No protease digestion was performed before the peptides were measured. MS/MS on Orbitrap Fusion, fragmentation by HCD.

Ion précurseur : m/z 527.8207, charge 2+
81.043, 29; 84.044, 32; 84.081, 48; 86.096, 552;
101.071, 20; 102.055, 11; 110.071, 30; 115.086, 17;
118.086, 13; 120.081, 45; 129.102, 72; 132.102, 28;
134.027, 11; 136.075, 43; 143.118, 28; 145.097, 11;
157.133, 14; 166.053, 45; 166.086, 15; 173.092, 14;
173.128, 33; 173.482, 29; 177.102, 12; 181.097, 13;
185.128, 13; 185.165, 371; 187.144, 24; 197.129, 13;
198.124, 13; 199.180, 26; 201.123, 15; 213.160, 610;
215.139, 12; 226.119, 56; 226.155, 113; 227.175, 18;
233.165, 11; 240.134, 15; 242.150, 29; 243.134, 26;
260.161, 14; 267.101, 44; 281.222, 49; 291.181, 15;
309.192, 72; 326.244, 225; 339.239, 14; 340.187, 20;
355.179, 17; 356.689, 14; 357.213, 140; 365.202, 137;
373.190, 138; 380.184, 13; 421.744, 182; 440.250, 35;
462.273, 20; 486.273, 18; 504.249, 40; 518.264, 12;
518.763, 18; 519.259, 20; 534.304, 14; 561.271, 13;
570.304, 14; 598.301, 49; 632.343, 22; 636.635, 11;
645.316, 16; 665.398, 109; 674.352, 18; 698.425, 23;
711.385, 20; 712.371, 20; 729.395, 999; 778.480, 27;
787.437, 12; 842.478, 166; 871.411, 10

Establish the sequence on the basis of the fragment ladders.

The precursor ion at m/z 527.8207 carries charge 2+, so its neutral mass is 1053.627 Da.

y ladder, read from the C-terminal end, beginning with water plus a proton (19.018):
y1 132.102: +113.084 = L/I
y2 260.161: +128.059 = Q
y3 357.213: +97.052 = P
y4 504.249: +147.036 = M(+15.99)
y5 632.343: +128.094 = K
y6 729.395: +97.052 = P
y7 842.478: +113.083 = L/I
Interval from the last y ion to the full peptide (MH+): 212.16 = possibly L/I + V

b-ion series, N-terminus onward, starting at 1.007 (a proton):
b2 213.160: +212.153 = possibly L/I + V
b3 326.244: +113.084 = L/I
b(n) 698.425: +372.181 = a gap, not read here
Step from the final b ion to the whole peptide (MH+ - H2O): 338.20 = a gap, not read here

The steps fix <gap 212.153>LPKM[+15.9949]PQL, where a mass stands for residues that they leave open. Leu and Ile weigh the same, so both are written L.

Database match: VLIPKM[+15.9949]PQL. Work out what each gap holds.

212.153: VL, 212.152 by calculation
Calculated mass 1053.626 Da; observed 1053.627 Da.

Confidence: 0.99
What each peak is: {"84.04": "Q-NH3 immonium", "84.08": "K-NH3 immonium", "86.10": "L/I immonium", "101.07": "Q immonium", "132.10": "y1", "185.17": "a2", "198.12": "int. PQ-CO", "199.18": "int. LI-CO", "213.16": "b2", "226.12": "int. PQ", "226.16": "int. PK", "227.18": "int. LI", "242.15": "y2-H2O", "243.13": "y2-NH3", "260.16": "y2", "326.24": "b3", "339.24": "int. IPK", "340.19": "y3-NH3", "356.69": "y6-NH3 2+", "357.21": "y3", "365.20": "y6 2+", "373.19": "int. PKM[+15.9949]", "421.74": "y7 2+", "440.25": "y4-CH4SO", "462.27": "b8 2+", "486.27": "int. IPKM[+15.9949]", "504.25": "y4", "598.30": "int. PKM[+15.9949]PQ", "632.34": "y5", "665.40": "y6-CH4SO", "698.43": "b6", "712.37": "y6-NH3", "729.40": "y6", "778.48": "y7-CH4SO", "842.48": "y7"}